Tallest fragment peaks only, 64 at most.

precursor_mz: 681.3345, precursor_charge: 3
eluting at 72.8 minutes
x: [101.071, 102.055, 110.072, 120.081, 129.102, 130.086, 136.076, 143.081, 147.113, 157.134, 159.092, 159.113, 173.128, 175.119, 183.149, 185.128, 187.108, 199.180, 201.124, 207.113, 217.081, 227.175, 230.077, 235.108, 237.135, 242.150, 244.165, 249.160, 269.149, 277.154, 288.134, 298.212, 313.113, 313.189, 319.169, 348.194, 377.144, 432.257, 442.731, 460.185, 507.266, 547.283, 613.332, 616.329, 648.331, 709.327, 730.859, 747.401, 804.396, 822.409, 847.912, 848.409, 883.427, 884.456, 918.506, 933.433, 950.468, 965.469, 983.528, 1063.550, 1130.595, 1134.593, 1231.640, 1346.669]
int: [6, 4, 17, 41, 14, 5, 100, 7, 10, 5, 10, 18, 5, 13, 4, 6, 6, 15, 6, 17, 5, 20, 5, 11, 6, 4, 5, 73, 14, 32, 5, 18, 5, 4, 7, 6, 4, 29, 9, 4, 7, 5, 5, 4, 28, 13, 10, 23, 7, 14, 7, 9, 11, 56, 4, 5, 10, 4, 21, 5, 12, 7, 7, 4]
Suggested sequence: IYASFNDTFVHVTDLSGR - firm, 99%
PTMs: none
Calculated mass: 2040.9905 Da
Intensity explained: 69%
Protein's organism: Drosophila melanogaster
Observed mass: 2040.982 Da
Cleavage: one end was not made by the enzyme
Order not fixed by the main ion series: I1-Y2, S16-G17
Peak identities: {"110.072": "imm. H", "120.081": "imm. F", "136.076": "imm. Y", "173.128": "int. VT-CO", "175.119": "y1", "201.124": "int. VT", "207.113": "int. YA-CO", "217.081": "int. DT", "230.077": "int. ND", "235.108": "int. YA", "237.135": "int. VH", "249.160": "a2", "277.154": "b2", "319.169": "y3", "348.194": "b3", "377.144": "int. FND", "432.257": "y4", "442.731": "y8(2+)", "547.283": "y5", "616.329": "y11(2+)", "648.331": "y6", "730.859": "y13(2+)", "747.401": "y7", "804.396": "y14(2+)", "847.912": "y15(2+)", "848.409": "y15(2+)+i", "883.427": "y16(2+)", "884.456": "y8", "983.528": "y9", "1130.595": "y10", "1231.640": "y11", "1346.669": "y12"}

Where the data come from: Species of origin: Drosophila melanogaster. The proteins were cleaved with trypsin. Measured on Q Exactive (HCD).